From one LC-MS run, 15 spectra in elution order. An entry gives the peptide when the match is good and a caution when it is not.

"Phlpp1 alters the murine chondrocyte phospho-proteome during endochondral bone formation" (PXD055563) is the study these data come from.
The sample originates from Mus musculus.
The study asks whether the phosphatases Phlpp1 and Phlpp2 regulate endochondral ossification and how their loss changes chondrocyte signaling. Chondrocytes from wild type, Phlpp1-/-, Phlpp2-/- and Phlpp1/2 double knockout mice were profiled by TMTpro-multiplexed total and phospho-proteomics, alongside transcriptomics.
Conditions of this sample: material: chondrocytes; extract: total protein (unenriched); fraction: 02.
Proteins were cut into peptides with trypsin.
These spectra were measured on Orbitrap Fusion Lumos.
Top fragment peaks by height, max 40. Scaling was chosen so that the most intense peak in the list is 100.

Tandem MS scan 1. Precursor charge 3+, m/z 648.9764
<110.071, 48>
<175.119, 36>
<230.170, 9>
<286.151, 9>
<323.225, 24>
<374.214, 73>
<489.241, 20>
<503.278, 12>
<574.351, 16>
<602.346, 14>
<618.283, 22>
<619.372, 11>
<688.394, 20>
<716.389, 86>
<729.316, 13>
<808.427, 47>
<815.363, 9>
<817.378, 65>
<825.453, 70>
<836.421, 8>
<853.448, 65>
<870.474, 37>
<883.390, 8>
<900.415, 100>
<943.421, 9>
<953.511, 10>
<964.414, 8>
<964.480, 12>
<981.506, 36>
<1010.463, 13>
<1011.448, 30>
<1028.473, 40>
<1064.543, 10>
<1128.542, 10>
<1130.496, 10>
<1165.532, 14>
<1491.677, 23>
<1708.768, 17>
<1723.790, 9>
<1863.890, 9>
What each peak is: nothing assigned
Leading candidate: no confident match

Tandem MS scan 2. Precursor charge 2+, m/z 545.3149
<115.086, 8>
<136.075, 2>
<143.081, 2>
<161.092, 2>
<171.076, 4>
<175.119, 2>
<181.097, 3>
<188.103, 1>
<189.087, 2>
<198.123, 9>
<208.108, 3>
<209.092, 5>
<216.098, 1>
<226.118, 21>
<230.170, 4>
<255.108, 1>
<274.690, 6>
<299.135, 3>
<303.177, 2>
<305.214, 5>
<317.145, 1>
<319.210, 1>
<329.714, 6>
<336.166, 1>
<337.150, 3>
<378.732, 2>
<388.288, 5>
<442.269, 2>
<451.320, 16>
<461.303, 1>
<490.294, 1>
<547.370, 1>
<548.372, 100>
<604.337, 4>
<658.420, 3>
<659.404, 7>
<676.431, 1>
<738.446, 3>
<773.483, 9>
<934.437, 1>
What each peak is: 451.320 [y1+]; 548.372 [y2+]; 676.431 [y3+]; 773.483 [y4+]; 189.087 [b2+]; 317.145 [b3+]; 658.420 [y3-H2O+]; 659.404 [y3-NH3+]; 378.732 [y4-NH3++]; 171.076 [b2-H2O+]; 299.135 [b3-H2O+]; 161.092 [a2+]; 188.103 [int. SQ-CO]; 198.123 [int. QP-CO]; 216.098 [int. SQ]; 226.118 [int. QP]; 305.214 [whole tag]
Leading candidate: TSQPQPK[TMTpro]
Conf.: 99%
Runners-up: none found
Chemical formula: C41[13C]7H81N11[15N]2O15; Explained intensity: 73%; Bond coverage: 5 of 6

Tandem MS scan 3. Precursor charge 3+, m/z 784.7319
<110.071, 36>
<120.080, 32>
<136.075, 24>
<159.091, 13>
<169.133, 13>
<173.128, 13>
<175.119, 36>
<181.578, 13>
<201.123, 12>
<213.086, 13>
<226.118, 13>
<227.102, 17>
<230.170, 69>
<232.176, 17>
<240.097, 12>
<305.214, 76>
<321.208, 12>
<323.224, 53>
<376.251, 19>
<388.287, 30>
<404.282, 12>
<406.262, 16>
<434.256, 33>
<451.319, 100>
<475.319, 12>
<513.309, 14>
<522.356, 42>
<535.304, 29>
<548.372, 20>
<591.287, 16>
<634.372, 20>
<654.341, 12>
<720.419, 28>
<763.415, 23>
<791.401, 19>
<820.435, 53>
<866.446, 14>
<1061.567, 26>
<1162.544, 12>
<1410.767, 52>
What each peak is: 175.119 [y1+]; 591.287 [y4+]; 791.401 [y6+]; 1162.544 [y9+]; 406.262 [b1+]; 535.304 [b2+]; 634.372 [b3+]; 763.415 [b4+]; 820.435 [b5+]; 159.091 [imm. W]; 305.214 [whole tag]
Leading candidate: [TMTpro]-TEVEGLQQQQDSLWTER at M+1
Conf.: 99%
Runners-up: none found
Chemical formula: C94[13C]7H160N26[15N]2O36; Explained intensity: 29%; Bond coverage: 9 of 16; Protein: Golgin subfamily A member 4 (Golga4, Q91VW5); Protein's organism: Mus musculus

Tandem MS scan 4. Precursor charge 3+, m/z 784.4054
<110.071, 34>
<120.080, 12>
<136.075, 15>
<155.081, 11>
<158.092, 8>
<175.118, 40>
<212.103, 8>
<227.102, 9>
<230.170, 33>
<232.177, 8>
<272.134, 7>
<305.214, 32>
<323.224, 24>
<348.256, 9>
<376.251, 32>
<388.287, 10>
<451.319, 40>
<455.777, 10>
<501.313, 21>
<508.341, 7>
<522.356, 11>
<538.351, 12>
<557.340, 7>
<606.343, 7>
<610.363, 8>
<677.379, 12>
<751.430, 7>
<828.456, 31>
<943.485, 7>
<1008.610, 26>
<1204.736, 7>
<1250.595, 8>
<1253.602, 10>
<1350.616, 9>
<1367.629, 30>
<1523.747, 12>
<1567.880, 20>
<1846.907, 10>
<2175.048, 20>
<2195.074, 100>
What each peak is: 175.118 [y1+]; 501.313 [y4+]; 828.456 [y7+]; 943.485 [y8+]; 1367.629 [y12+]; 1846.907 [y17+]; 376.251 [b1+]; 606.343 [b3+]; 677.379 [b4+]; 1523.747 [b12+]; 158.092 [y1-NH3+]; 272.134 [y2-NH3+]; 1350.616 [y12-NH3+]; 348.256 [a1+]; 305.214 [whole tag]
Leading candidate: [TMTpro]-AETAPLPTSVDDTPEVLNR + a sodium ion in place of a proton (+21.982 Da) (site open)
Conf.: 90%
Runners-up: none found
Protein: Phosphatidate cytidylyltransferase 2 (Cds2, Q99L43); Protein's organism: Mus musculus

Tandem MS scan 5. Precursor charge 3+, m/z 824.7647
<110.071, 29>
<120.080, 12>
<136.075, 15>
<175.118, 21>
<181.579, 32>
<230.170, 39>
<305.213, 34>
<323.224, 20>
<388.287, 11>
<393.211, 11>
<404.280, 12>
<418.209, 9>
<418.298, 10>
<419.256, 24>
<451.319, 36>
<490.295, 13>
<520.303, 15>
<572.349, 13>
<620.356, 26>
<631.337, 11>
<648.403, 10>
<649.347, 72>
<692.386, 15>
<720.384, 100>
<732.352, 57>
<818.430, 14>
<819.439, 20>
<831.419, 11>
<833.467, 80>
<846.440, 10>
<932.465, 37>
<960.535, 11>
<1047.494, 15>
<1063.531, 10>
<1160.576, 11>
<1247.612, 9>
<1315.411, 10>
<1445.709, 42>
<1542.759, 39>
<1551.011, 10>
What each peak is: 732.352 [y6+]; 831.419 [y7+]; 932.465 [y8+]; 1047.494 [y9+]; 1160.576 [y10+]; 1247.612 [y11+]; 1445.709 [y13+]; 1542.759 [y14+]; 419.256 [b1+]; 520.303 [b2+]; 649.347 [b3+]; 720.384 [b4+]; 833.467 [b5+]; 631.337 [b3-H2O+]; 692.386 [a4+]; 393.211 [int. PPPT]; 305.213 [whole tag]
Leading candidate: [TMTpro]-NTEALPPPTSLDTVP[Oxidation]SRDEL
Conf.: 70%
Runners-up: none found

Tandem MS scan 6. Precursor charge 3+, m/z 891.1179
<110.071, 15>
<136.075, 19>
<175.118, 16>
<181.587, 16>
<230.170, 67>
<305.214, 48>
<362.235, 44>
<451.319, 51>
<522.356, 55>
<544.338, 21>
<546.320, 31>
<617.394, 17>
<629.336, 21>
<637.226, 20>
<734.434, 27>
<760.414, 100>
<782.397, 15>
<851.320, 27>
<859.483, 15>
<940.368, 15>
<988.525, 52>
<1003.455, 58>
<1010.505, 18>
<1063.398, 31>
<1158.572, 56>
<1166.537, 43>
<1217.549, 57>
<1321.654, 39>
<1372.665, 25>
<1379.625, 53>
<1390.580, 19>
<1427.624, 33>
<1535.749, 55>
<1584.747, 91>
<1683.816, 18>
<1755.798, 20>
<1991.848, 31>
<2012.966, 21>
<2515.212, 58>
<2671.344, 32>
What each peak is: 451.319 [y1+]; 522.356 [y2+]; 734.434 [y4+]; 1372.665 [y9+]; 1584.747 [y11+]; 1683.816 [y12+]; 362.235 [b1+]; 546.320 [b3+]; 760.414 [b5+]; 859.483 [b6+]; 988.525 [b7+]; 1535.749 [b12+]; 2671.344 [prec+]; 305.214 [whole tag]
Leading candidate: [TMTpro]-GPSVDVEVPDVDLEC[Carbamidomethyl]PDAK[TMTpro] + a sodium ion in place of a proton (+21.982 Da) (site open)
Conf.: 90%
Runners-up: none found
Protein: AHNAK nucleoprotein (Ahnak, E9Q616); Protein's organism: Mus musculus

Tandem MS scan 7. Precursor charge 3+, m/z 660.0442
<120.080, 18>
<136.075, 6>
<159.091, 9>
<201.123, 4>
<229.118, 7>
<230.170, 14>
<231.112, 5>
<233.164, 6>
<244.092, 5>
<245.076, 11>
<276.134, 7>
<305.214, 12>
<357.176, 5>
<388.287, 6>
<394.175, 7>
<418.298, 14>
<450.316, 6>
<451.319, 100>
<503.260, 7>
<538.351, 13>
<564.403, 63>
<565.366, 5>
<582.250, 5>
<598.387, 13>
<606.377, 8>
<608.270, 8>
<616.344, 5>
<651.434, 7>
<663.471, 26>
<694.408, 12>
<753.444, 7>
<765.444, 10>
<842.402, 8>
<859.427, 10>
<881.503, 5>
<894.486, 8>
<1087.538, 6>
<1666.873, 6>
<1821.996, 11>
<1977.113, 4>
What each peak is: 451.319 [y1+]; 564.403 [y2+]; 663.471 [y3+]; 503.260 [b4+]; 616.344 [b5+]; 859.427 [b8+]; 1087.538 [b10+]; 842.402 [b8-NH3+]; 233.164 [a2+]; 201.123 [int. LD-CO]; 229.118 [int. LD]; 244.092 [int. DGA]; 245.076 [int. DE]; 276.134 [int. FQ]; 357.176 [int. LDGA]; 120.080 [imm. F]; 305.214 [whole tag]
Leading candidate: IFQNLDGALDEVVLK[TMTpro]
Conf.: 99%
Runners-up: none found
Chemical formula: C84[13C]7H149N19[15N]2O27; Explained intensity: 61%; Bond coverage: 7 of 14

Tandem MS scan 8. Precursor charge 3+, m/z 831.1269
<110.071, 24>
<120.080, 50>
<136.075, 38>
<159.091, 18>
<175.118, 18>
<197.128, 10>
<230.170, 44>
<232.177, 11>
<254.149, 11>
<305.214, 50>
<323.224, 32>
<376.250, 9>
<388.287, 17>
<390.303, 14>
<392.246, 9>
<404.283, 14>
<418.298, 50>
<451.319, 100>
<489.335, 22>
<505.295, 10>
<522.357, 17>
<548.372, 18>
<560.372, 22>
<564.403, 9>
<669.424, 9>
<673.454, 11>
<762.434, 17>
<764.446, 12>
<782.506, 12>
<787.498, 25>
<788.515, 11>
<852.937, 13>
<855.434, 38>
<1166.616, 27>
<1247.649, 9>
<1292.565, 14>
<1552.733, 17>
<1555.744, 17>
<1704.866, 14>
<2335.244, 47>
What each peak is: 451.319 [y1+]; 522.357 [y2+]; 669.424 [y3+]; 782.506 [y4+]; 1704.866 [y13+]; 852.937 [y13++]; 418.298 [b1+]; 489.335 [b2+]; 560.372 [b3+]; 673.454 [b4+]; 787.498 [b5+]; 390.303 [a1+]; 120.080 [imm. F]; 305.214 [whole tag]
Leading candidate: [TMTpro]-LAALNPESNTSGLDIFAK[TMTpro], carrying a sodium ion in place of a proton (+21.982 Da) at an undetermined site
Conf.: 90%
Runners-up: none found
Protein: Chloride intracellular channel protein 1 (Clic1, Q9Z1Q5); Protein's organism: Mus musculus

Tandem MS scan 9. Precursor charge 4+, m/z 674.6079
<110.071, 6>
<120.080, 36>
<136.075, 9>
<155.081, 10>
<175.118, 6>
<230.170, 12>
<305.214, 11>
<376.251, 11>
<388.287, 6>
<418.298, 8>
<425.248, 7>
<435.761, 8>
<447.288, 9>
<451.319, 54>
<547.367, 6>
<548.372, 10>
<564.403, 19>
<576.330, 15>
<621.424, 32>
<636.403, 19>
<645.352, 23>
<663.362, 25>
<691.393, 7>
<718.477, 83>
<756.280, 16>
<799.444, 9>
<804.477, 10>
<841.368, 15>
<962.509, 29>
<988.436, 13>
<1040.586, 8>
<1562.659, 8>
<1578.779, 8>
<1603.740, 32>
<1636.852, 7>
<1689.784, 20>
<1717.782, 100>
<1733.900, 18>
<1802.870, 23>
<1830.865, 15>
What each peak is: 451.319 [y1+]; 564.403 [y2+]; 621.424 [y3+]; 718.477 [y4+]; 1636.852 [y11+]; 1733.900 [y12+]; 376.251 [b1+]; 447.288 [b2+]; 576.330 [b3+]; 663.362 [b4+]; 962.509 [b7+]; 1603.740 [b12+]; 1717.782 [b13+]; 1830.865 [b14+]; 645.352 [b4-H2O+]; 1689.784 [a13+]; 1802.870 [a14+]; 155.081 [int. PG]; 756.280 [int. PTE[Cation:Na]YEN]; 120.080 [imm. F]; 136.075 [imm. Y]; 305.214 [whole tag]
Leading candidate: [TMTpro]-AAESLADPTEYENLFPGLK[TMTpro] plus a sodium ion in place of a proton (+21.982 Da), site not determined
Conf.: 90%
Runners-up: none found
Protein: Coatomer subunit beta' (Copb2, O55029); Protein's organism: Mus musculus

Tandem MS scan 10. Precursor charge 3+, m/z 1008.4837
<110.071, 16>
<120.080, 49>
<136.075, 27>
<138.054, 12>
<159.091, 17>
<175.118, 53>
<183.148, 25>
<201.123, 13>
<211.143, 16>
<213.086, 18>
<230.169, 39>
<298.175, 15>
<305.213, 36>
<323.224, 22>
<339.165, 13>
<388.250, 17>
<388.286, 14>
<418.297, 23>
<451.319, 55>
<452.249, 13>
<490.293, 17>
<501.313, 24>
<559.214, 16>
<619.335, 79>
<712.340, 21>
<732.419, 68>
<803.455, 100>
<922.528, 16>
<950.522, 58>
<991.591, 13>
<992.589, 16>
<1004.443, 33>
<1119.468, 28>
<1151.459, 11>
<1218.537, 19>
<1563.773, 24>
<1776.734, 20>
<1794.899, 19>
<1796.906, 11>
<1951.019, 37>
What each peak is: 175.118 [y1+]; 712.340 [y5+]; 1004.443 [y7+]; 1119.468 [y8+]; 1218.537 [y9+]; 1776.734 [y13+]; 490.293 [b2+]; 619.335 [b3+]; 732.419 [b4+]; 803.455 [b5+]; 950.522 [b6+]; 922.528 [a6+]; 183.148 [int. PL-CO]; 201.123 [int. LS]; 211.143 [int. PL]; 213.086 [int. PD]; 298.175 [int. PLS]; 559.214 [int. PDW[Dioxidation]Q]; 120.080 [imm. F]; 136.075 [imm. Y]; 159.091 [imm. W]; 305.213 [whole tag]
Leading candidate: [TMTpro]-GQELAFPLSPDW[Dioxidation]QVDYESYTWR
Conf.: 85%
Runners-up: none found
Chemical formula: C133[13C]7H196N30[15N]2O43; Explained intensity: 66%; Bond coverage: 11 of 21; Protein: Elongation factor 1-gamma (Eef1g, Q9D8N0); Protein's organism: Mus musculus

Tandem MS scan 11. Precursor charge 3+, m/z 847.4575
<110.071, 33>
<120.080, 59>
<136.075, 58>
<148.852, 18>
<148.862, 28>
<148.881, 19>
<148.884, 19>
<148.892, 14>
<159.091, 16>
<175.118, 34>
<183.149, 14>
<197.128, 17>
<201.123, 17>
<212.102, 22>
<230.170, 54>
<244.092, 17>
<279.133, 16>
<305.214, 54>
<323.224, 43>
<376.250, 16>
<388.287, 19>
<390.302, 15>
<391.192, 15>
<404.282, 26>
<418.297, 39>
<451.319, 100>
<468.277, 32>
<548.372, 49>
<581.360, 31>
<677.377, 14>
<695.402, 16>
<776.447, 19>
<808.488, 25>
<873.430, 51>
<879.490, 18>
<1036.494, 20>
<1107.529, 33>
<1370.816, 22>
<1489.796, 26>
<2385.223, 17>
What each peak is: 451.319 [y1+]; 468.277 [b1+]; 873.430 [b4+]; 1036.494 [b5+]; 1107.529 [b6+]; 677.377 [y3-NH3+]; 120.080 [imm. F]; 136.075 [imm. Y]; 305.214 [whole tag]
Leading candidate: [TMTpro]-YFEEYALVGQDILENK[TMTpro] at M+1
Conf.: 75%
Runners-up: none found

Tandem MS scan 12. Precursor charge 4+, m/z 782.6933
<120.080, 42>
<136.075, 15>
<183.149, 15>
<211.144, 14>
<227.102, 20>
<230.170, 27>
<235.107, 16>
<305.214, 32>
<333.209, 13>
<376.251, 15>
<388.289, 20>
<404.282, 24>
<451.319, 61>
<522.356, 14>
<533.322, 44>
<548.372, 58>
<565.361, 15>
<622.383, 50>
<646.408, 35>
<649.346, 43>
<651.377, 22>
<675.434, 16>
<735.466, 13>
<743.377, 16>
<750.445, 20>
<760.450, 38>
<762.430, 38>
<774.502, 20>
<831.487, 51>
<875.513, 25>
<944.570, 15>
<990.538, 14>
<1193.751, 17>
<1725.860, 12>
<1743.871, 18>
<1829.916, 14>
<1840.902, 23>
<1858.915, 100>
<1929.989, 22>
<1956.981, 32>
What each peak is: 451.319 [y1+]; 565.361 [y2+]; 622.383 [y3+]; 735.466 [y4+]; 404.282 [b1+]; 533.322 [b2+]; 646.408 [b3+]; 760.450 [b4+]; 831.487 [b5+]; 944.570 [b6+]; 1743.871 [b13+]; 1956.981 [b15+]; 1725.860 [b13-H2O+]; 1840.902 [b14-NH3+]; 305.214 [whole tag]
Leading candidate: [TMTpro]-VELNALMTDETISNVPILILGNK[TMTpro] + a sodium ion in place of a proton (+21.982 Da) (site open)
Conf.: 90%
Runners-up: none found
Protein: Small COPII coat GTPase SAR1A (Sar1a, P36536); Protein's organism: Mus musculus

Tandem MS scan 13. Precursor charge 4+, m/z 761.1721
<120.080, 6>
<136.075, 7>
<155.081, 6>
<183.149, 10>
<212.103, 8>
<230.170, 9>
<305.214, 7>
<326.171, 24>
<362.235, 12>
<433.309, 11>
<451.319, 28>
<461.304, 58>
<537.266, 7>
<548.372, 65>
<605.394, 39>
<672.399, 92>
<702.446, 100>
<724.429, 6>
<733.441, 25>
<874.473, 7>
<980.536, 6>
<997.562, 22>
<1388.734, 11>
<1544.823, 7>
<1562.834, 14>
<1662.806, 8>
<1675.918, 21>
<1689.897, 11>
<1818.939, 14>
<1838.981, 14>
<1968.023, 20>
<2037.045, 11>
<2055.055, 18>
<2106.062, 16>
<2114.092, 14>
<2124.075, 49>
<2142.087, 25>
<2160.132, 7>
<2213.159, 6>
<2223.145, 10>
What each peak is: 451.319 [y1+]; 548.372 [y2+]; 605.394 [y3+]; 702.446 [y4+]; 1818.939 [y14+]; 2160.132 [y17+]; 362.235 [b1+]; 461.304 [b2+]; 672.399 [b4+]; 997.562 [b7+]; 1562.834 [b12+]; 1675.918 [b13+]; 1838.981 [b14+]; 1968.023 [b15+]; 2055.055 [b16+]; 2142.087 [b17+]; 980.536 [b7-NH3+]; 1544.823 [b12-H2O+]; 2037.045 [b16-H2O+]; 2124.075 [b17-H2O+]; 2223.145 [b18-H2O+]; 433.309 [a2+]; 2114.092 [a17+]; 155.081 [int. PG]; 212.103 [int. PN]; 326.171 [int. PID]; 537.266 [int. PNPID]; 136.075 [imm. Y]; 305.214 [whole tag]
Leading candidate: [TMTpro]-GVPNPIDLLESTLYESSVVPGPK[TMTpro] with a sodium ion in place of a proton (+21.982 Da); the site is not settled
Conf.: 90%
Runners-up: none found
Protein: Transient receptor potential cation channel subfamily V member 4 (Trpv4, Q9EPK8); Protein's organism: Mus musculus

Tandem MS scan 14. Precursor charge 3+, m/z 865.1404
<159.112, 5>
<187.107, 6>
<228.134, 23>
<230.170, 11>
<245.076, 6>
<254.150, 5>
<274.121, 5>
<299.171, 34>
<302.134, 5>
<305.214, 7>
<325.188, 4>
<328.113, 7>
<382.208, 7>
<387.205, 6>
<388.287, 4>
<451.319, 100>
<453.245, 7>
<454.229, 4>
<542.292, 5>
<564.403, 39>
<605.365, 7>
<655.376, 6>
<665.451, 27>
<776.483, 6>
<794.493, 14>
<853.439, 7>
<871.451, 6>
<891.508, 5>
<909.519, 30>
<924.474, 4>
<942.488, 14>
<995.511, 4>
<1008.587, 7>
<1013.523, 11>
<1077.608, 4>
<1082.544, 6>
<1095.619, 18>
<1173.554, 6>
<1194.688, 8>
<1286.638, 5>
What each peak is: 451.319 [y1+]; 564.403 [y2+]; 665.451 [y3+]; 794.493 [y4+]; 909.519 [y5+]; 1008.587 [y6+]; 1095.619 [y7+]; 1194.688 [y8+]; 228.134 [b2+]; 299.171 [b3+]; 655.376 [b7+]; 871.451 [b9+]; 942.488 [b10+]; 1013.523 [b11+]; 1173.554 [b12+]; 1286.638 [b13+]; 776.483 [y4-H2O+]; 891.508 [y5-H2O+]; 1077.608 [y7-H2O+]; 853.439 [b9-H2O+]; 924.474 [b10-H2O+]; 995.511 [b11-H2O+]; 159.112 [int. VS-CO]; 187.107 [int. VS]; 245.076 [int. DE]; 274.121 [int. C[Carbamidomethyl]L]; 302.134 [int. SVD]; 387.205 [int. C[Carbamidomethyl]LI]; 305.214 [whole tag]
Leading candidate: INALTAASEAAC[Carbamidomethyl]LIVSVDETIK[TMTpro]
Conf.: 99%
Runners-up: none found
Chemical formula: C106[13C]7H194N26[15N]2O38S; Explained intensity: 86%; Bond coverage: 16 of 21; Protein: T-complex protein 1 subunit eta (Cct7, P80313); Protein's organism: Mus musculus

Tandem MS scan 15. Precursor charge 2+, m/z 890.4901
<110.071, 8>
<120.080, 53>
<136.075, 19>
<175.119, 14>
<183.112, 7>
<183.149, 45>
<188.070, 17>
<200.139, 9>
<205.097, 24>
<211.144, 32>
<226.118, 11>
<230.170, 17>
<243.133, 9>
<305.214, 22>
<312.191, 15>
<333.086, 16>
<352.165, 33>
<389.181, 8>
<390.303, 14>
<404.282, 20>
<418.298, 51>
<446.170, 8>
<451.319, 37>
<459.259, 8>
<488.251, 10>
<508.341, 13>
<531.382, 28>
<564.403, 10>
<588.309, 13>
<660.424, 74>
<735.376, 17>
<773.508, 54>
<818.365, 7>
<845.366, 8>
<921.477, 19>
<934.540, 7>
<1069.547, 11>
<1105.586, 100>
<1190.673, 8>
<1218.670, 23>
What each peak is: 205.097 [y1+]; 352.165 [y2+]; 418.298 [b1+]; 531.382 [b2+]; 660.424 [b3+]; 773.508 [b4+]; 1105.586 [b7+]; 1218.670 [b8+]; 390.303 [a1+]; 1190.673 [a8+]; 183.149 [int. LP-CO]; 211.144 [int. LP]; 243.133 [int. LE]; 333.086 [int. C[Carbamidomethyl]GD]; 446.170 [int. LC[Carbamidomethyl]GD]; 120.080 [imm. F]; 305.214 [whole tag]
Leading candidate: [TMTpro]-ILELC[Carbamidomethyl]GDLPIFW
Conf.: 99%
Runners-up: none found
Chemical formula: C79[13C]7H131N15[15N]2O21S; Explained intensity: 66%; Bond coverage: 8 of 11; Protein: Leukocyte cell-derived chemotaxin 1 (Cnmd, Q9Z1F6); Protein's organism: Mus musculus